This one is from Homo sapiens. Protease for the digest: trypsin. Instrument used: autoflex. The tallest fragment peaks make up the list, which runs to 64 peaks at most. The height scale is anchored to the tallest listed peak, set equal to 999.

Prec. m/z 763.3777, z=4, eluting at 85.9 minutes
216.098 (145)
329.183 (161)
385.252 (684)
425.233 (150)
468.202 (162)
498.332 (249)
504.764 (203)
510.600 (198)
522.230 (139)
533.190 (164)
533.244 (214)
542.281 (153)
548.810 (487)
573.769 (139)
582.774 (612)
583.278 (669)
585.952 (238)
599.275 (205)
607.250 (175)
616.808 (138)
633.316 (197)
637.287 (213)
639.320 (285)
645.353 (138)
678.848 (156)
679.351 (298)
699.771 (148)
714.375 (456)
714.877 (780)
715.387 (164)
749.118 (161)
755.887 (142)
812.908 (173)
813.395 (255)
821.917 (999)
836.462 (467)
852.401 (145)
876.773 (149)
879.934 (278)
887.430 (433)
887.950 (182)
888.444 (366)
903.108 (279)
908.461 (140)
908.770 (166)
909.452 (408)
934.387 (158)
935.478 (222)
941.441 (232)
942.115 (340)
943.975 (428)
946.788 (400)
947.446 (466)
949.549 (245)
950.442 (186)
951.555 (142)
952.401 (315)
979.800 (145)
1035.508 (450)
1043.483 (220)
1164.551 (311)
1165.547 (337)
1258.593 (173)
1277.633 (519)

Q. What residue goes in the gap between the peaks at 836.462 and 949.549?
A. The gap comes to 113.087. The residue that fits is leucine or isoleucine (L/I), residue mass 113.084.

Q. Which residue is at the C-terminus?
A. Arginine (R)

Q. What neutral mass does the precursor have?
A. 3049.482 Da, obtained as 4 × (m/z − 1.00728).

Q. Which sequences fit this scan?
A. IVDPAHETTAELMNTAEMFLSNHIPLR - 0.99

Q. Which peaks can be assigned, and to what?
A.
385.25 y(3)
425.23 b(4)
498.33 y(4)
548.81 y(9)^2+
573.77 b(11)-H2O^2+
582.77 b(11)^2+
583.28 b(11)^2+ isotope
637.29 int(PAHETT)
639.32 b(12)^2+
678.85 y(11)^2+
714.38 y(12)^2+
714.88 y(12)^2+ isotope
755.89 y(13)-H2O^2+
812.91 y(14)-H2O^2+
813.40 y(14)-NH3^2+
821.92 y(14)^2+
836.46 y(7)
852.40 y(22)^3+
887.43 y(15)^2+
908.46 y(24)^3+
935.48 y(16)-NH3^2+
943.98 y(16)^2+
946.79 y(25)^3+
949.55 y(8)
979.80 y(26)^3+
1035.51 b(10)
1164.55 b(11)
1165.55 b(11) isotope
1277.63 b(12)

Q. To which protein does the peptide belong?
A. UDP-glucose:glycoprotein glucosyltransferase 1 (UGGT1, Q9NYU2), residues 502 to 528.

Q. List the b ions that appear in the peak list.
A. b4, b10, b11 and b12.

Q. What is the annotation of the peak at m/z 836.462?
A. m/z 836.462 is identified as y(7), representing the last 7 residues (SNHIPLR), charge 1+.

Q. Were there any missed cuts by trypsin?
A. No, none.